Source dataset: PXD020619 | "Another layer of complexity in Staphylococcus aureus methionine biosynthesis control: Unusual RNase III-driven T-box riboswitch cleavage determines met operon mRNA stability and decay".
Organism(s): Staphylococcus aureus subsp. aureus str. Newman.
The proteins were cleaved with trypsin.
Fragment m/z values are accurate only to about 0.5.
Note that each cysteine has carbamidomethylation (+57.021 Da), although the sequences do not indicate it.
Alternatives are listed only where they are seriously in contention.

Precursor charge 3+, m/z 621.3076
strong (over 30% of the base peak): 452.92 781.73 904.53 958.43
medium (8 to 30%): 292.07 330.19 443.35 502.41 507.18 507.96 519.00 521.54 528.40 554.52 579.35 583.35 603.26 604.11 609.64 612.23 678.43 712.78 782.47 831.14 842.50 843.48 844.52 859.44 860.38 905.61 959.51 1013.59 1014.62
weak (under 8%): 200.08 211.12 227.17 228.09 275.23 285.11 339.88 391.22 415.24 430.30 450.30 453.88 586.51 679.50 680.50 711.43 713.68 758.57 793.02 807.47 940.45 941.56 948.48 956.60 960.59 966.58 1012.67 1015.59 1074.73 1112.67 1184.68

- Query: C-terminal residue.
  R, that is, arginine.

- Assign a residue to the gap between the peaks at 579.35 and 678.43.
  The step is 99.08; valine (V) has residue mass 99.07 and matches it.

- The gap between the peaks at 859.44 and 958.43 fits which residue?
  Observed difference: 98.99. Matching residue: valine (V). Residue mass: 99.07.

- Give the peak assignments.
  450.30 (y3), 579.35 (y4), 678.43 (y5), 339.88 (y5^2+), 807.47 (y6), 904.53 (y7), 452.92 (y7^2+), 502.41 (y8^2+), 712.78 (y11^2+), 781.73 (y12^2+), 521.54 (y12^3+), 831.14 (y13^2+), 554.52 (y13^3+), 859.44 (b7), 430.30 (b7^2+), 958.43 (b8), 528.40 (b9^2+), 1184.68 (b10), 940.45 (b8-18), 583.35 (b5-18 or y14^3+), 679.50 (y5 isotope), 860.38 (b7 isotope), 905.61 (y7 isotope), 959.51 (b8 isotope)

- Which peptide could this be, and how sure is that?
  NSVHYEEVPEVEFKR
Estimated confidence: 99%
Alternative assignments: none

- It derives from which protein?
  Uncharacterized protein (NWMN_0115, A0A0H3K6D1), residues 117 to 131.

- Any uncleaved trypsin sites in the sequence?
  1; cleavage was missed after K14.

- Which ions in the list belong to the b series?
  b7, b8, b9 and b10.